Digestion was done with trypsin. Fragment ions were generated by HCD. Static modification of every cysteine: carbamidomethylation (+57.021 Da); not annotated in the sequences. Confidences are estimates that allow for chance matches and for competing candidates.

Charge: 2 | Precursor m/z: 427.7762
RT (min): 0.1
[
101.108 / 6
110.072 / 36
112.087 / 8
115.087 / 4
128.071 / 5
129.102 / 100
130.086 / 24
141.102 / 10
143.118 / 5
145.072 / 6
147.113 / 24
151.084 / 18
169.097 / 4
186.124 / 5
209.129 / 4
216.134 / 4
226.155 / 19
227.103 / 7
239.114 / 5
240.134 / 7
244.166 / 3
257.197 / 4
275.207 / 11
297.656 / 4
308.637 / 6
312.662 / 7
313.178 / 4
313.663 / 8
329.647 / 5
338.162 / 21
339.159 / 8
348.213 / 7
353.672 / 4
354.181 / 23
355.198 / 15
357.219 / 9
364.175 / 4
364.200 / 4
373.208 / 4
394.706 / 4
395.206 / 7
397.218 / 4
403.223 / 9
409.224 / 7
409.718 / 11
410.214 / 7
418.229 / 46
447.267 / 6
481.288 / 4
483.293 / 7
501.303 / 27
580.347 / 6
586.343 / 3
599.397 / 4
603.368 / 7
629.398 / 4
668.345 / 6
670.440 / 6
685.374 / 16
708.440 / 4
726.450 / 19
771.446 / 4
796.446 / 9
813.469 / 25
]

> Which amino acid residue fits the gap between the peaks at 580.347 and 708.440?
A difference of 128.093 is observed; it matches lysine (K), residue mass 128.095.

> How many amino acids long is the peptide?
7 residues long.

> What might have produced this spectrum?
* KPKPEKK [98%]

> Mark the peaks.
y_1-H2O	129.102
y_4	501.303
y_1	147.113
y_1-NH3	130.086
b_2	226.155
y_6	726.450
KPE internal	355.198
y_2	275.207
y_4-H2O	483.293
a_1	101.108
b_5	580.347
y_5	629.398
b_6	708.440
y_2-H2O	257.197
b_2-NH3	209.129

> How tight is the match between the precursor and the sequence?
The deviation from the calculated m/z of 427.7765 is -0.8 ppm.

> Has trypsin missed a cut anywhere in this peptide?
Number missed: 1, directly after K6.

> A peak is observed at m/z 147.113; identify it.
Peak at m/z 147.113, assigned y_1: the last residue (K), charge 1+.